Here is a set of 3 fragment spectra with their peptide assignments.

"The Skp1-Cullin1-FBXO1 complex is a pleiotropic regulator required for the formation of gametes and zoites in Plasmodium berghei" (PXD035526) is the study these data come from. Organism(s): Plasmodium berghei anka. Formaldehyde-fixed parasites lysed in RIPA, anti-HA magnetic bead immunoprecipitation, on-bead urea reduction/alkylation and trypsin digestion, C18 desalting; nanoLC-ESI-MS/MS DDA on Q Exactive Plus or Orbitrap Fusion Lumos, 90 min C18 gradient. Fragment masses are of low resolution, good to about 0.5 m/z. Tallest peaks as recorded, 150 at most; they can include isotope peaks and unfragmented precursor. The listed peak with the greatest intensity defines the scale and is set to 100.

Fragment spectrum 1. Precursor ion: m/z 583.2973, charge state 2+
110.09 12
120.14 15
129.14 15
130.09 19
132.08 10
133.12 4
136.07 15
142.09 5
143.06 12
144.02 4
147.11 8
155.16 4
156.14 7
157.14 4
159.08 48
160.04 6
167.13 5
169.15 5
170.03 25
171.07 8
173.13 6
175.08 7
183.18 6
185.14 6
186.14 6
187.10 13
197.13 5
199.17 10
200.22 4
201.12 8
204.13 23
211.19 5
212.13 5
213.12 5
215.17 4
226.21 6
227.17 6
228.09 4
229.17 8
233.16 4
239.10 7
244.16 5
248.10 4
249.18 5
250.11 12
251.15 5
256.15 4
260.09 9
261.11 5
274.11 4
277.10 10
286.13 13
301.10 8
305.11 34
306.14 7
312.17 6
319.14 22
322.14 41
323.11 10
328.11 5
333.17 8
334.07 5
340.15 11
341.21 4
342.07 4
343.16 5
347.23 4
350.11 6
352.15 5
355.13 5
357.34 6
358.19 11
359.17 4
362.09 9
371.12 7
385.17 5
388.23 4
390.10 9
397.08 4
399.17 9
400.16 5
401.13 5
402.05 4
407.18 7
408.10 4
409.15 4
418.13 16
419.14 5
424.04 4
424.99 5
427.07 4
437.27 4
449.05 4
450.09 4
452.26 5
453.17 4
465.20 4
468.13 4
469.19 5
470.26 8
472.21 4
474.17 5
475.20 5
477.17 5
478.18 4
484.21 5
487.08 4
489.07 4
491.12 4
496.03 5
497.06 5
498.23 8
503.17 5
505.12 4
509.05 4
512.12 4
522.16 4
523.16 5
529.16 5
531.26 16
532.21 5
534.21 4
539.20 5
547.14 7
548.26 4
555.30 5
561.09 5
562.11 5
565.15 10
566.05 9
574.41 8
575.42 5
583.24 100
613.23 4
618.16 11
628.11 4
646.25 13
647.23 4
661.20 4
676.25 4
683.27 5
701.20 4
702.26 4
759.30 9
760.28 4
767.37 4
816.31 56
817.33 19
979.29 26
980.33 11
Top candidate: WYGLDLVN[Deamidated]GK (confident)
Modified residues: deamidation on N8; Precursor neutral mass: 1164.580 Da
Peak identities:
136.07 Y immonium
147.11 y1
204.13 y2
301.10 y3-H2O
319.14 y3
322.14 a2
350.11 b2
407.18 b3
418.13 y4
419.14 y4 M+1
531.26 y5
532.21 y5 M+1
574.41 parent-H2O++
646.25 y6
647.23 y6 M+1
759.30 y7
760.28 y7 M+1
816.31 y8
817.33 y8 M+1
979.29 y9
980.33 y9 M+1

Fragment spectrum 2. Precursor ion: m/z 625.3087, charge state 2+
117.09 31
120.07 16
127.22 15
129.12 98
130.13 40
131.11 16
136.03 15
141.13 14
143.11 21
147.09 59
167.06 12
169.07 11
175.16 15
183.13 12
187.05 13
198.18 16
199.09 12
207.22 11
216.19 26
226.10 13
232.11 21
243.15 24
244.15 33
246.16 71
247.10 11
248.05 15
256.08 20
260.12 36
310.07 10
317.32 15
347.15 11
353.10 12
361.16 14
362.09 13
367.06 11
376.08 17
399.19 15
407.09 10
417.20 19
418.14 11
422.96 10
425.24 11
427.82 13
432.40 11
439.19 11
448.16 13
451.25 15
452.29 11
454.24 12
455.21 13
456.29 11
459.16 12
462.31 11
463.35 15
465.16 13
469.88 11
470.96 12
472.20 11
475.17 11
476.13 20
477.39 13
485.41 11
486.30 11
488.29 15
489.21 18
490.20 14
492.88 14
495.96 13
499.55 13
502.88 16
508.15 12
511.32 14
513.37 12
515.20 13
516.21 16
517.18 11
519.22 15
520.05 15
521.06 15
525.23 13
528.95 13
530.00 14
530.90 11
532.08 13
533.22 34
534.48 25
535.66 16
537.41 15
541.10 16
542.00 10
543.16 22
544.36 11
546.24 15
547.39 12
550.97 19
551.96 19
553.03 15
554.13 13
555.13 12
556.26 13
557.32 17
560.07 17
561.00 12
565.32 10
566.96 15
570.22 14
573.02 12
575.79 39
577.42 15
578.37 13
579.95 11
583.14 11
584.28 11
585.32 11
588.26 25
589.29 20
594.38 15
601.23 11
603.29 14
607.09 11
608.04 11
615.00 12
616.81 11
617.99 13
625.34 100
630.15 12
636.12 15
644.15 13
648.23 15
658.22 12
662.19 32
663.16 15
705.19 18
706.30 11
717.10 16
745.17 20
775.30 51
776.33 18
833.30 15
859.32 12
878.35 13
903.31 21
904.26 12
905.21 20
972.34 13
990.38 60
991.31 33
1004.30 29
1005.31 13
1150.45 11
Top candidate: VC[Carbamidomethyl]SKIEGDDVK (confident)
Modified residues: carbamidomethylation on C2; Precursor neutral mass: 1248.603 Da
Peak identities:
129.12 y1-H2O
147.09 y1
232.11 a2
246.16 y2
260.12 b2
347.15 b3
361.16 y3
459.16 y4-NH3
475.17 b4
476.13 y4
533.22 y5
570.22 b5-H2O
575.79 y10++
588.26 b5
662.19 y6
663.16 y6 M+1
775.30 y7
776.33 y7 M+1
903.31 y8
904.26 y8 M+1
990.38 y9
991.31 y9 M+1
1004.30 b9
1005.31 b9 M+1
1150.45 y10

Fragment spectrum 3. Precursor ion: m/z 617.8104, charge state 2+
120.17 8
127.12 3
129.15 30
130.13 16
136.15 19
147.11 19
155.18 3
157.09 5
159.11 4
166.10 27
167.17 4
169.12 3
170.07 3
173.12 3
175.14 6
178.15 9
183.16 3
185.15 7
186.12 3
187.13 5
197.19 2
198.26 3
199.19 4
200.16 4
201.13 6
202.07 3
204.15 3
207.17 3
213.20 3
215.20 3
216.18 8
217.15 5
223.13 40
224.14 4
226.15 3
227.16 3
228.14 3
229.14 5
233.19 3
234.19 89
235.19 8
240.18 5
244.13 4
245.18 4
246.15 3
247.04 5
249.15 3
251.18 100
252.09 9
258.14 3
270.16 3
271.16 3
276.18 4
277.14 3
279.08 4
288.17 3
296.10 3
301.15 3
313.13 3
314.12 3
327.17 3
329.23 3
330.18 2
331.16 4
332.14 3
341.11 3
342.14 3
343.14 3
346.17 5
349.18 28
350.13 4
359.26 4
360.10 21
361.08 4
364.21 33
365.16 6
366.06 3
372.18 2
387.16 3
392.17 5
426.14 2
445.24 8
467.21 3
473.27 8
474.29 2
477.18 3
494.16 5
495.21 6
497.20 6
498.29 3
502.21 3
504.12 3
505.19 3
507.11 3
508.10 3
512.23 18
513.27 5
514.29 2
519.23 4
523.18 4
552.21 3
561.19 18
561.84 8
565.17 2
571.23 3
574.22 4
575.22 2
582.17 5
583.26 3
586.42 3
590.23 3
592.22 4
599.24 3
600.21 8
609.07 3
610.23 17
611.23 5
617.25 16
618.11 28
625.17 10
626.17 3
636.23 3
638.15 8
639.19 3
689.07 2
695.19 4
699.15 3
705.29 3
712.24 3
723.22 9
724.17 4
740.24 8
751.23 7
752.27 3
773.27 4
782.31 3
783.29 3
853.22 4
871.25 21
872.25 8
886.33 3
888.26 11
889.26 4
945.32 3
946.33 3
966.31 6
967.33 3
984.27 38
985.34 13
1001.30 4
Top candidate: LHLMDIYN[Deamidated]SK (confident)
Modified residues: deamidation on N8; Precursor neutral mass: 1233.606 Da
Peak identities:
129.15 y1-H2O
136.15 Y immonium
147.11 y1
216.18 y2-H2O
223.13 a2
233.19 b2-H2O
234.19 y2
251.18 b2
346.17 b3-H2O
349.18 y3
350.13 y3 M+1
364.21 b3
365.16 b3 M+1
512.23 y4
513.27 y4 M+1
561.19 y9++
610.23 b5
611.23 b5 M+1
625.17 y5
626.17 y5 M+1
723.22 b6 or y6-NH3
871.25 y7
872.25 y7 M+1
886.33 b7
984.27 y8
985.34 y8 M+1